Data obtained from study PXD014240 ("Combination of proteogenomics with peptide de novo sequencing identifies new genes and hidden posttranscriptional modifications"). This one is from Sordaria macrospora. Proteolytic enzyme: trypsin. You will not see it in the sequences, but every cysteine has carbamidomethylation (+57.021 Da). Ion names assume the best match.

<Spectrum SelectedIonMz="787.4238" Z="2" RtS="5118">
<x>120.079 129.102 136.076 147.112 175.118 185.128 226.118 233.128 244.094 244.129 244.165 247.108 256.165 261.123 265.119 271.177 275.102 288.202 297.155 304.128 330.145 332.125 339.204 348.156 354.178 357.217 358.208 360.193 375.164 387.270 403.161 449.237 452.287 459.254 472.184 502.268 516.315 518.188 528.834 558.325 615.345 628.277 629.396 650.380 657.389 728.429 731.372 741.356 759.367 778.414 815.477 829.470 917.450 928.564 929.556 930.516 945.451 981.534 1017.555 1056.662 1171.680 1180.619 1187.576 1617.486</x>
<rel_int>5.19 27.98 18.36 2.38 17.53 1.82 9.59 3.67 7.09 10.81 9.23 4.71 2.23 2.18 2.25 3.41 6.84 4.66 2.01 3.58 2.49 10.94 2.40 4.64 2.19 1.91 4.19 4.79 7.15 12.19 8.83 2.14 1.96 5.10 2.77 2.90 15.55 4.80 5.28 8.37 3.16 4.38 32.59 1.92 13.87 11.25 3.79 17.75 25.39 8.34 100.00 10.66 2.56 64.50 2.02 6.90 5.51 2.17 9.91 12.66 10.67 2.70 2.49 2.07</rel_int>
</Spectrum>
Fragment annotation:
* 175.12 = y1+
* 288.20 = y2+
* 387.27 = y3+
* 516.32 = y4+
* 629.40 = y5+
* 815.48 = y6+
* 928.56 = y7+
* 1056.66 = y8+
* 528.83 = y8++
* 1171.68 = y9+
* 650.38 = y11++
* 275.10 = b2+
* 332.13 = b3+
* 403.16 = b4+
* 518.19 = b5+
* 759.37 = b7+
* 945.45 = b8+
* 1187.58 = b10+
* 271.18 = y2-NH3+
* 628.28 = b6-H2O+
* 741.36 = b7-H2O+
* 247.11 = a2+
* 304.13 = a3+
* 375.16 = a4+
* 731.37 = a7+
* 917.45 = a8+
* 778.41 = p-H2O++
* 244.09 = GAD internal
* 244.13 = DK internal
* 136.08 = imm. Y
Peptide matches:
1) (-17.03)-QYGADKLWLEVIR, probability 0.99
Modifications: cyclisation to pyroglutamate on the N-terminus
Chemical formula: C74H112N18O20
Calculated monoisotopic mass: 1572.8300 Da
Mass error: +1.9 ppm
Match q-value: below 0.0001
Protein: E3 ubiquitin-protein ligase listerin (SMACR_04659, A0A8S8ZRZ2)
Location: 745-757
Species: Sordaria macrospora
Precursor neutral mass: 1572.833 Da